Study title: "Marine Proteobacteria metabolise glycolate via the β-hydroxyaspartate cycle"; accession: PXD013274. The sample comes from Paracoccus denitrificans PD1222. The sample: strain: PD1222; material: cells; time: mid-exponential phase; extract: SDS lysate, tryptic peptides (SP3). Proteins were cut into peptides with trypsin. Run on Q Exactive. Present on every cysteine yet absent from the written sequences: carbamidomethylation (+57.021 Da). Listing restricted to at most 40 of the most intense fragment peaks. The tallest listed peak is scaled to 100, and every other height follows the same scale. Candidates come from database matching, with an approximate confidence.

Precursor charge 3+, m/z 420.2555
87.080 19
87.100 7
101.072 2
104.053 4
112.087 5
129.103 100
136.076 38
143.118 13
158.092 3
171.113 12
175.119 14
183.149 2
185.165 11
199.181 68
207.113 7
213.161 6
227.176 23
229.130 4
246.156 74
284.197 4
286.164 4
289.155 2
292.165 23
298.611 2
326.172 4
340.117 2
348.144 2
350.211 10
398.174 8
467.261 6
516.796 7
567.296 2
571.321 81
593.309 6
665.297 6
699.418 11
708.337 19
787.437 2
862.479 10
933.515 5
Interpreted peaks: 175.119 is y1 +R | 246.156 is y2 +A | 571.321 is y5 +PLD | 286.164 is y5^2 | 699.418 is y6 +K | 350.211 is y6^2 | 862.479 is y7 +Y | 933.515 is y8 +A | 467.261 is y8^2 | 516.796 is y9^2 +V | 227.176 is b2 +LL | 158.092 is y1-NH3 | 229.130 is y2-NH3 | 199.181 is a2 | 143.118 is int(VA-CO) | 171.113 is int(VA) | 185.165 is int(LV-CO) | 213.161 is int(LV) | 284.197 is int(LVA) | 292.165 is int(YK) | 326.172 is int(PLD) | 112.087 is imm. R-NH3 | 136.076 is imm. Y
Call: LLVAYKPLDAR [confident, 99%]
Mods: none
Chemical formula: C59H99N15O15
Precursor mass error: +0.1 ppm
Intensity explained: 70%
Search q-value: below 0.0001
From protein: CDP-glycerol:poly(Glycerophosphate) glycerophosphotransferase (Pden_5027, A1BC43)
Protein positions: 9-19
Taxon: Paracoccus denitrificans
Stretches of unproven order: P7-D9